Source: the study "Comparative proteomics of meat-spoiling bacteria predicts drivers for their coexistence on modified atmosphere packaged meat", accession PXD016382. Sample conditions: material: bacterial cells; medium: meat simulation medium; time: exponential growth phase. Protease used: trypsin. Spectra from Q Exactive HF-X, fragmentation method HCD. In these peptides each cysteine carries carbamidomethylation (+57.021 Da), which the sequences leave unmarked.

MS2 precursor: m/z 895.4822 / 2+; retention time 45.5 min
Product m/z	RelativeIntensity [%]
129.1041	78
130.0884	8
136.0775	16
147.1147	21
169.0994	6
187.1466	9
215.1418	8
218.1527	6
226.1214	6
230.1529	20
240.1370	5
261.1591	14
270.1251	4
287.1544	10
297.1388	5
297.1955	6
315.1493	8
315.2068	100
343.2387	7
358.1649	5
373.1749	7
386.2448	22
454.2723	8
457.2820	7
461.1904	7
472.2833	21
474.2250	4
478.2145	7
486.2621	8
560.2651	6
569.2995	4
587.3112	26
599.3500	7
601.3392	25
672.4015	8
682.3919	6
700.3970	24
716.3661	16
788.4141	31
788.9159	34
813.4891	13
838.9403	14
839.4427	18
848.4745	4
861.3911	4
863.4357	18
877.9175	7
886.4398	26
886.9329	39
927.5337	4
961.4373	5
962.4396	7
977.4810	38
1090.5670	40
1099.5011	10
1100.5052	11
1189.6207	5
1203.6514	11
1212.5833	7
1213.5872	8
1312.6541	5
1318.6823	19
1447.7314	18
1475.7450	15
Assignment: ITKEDILNFN[Deamidated]GSAAPAK
Match probability: 0.99
Formula: C79H128N20O27
Calculated mass: 1788.9258 Da
Precursor error: +13.4 ppm
Cleavages seen: 15 of 16
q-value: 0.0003
Species: Carnobacterium maltaromaticum
Measured neutral mass: 1788.950 Da
Order not fixed by the main ion series: G11-S12
Explained peaks: y1-H2O (129.1041); y1-NH3 (130.0884); y1 (147.1147); internal-AP (169.0994); a2 (187.1466); b2 (215.1418); y2 (218.1527); internal-TK (230.1529); internal-AAP (240.1370); y3-H2O (297.1955); y3 (315.2068); b3 (343.2387); internal-EDI (358.1649); internal-KED (373.1749); y4 (386.2448); b4-H2O (454.2723); y5 (457.2820); b4 (472.2833); internal-TKED (474.2250); internal-KEDI (486.2621); b5-H2O (569.2995); b5 (587.3112); y7 (601.3392); a6 (672.4015); b6-H2O (682.3919); b6 (700.3970); y8 (716.3661); y15++ (788.4141); y15++ isotope (788.9159); b7 (813.4891); y16++ (838.9403); y16++ isotope (839.4427); y9 (863.4357); b8 (927.5337); y10 (977.4810); y11 (1090.5670); b10 (1189.6207); y12 (1203.6514); y13 (1318.6823); y14 (1447.7314); b14 (1475.7450)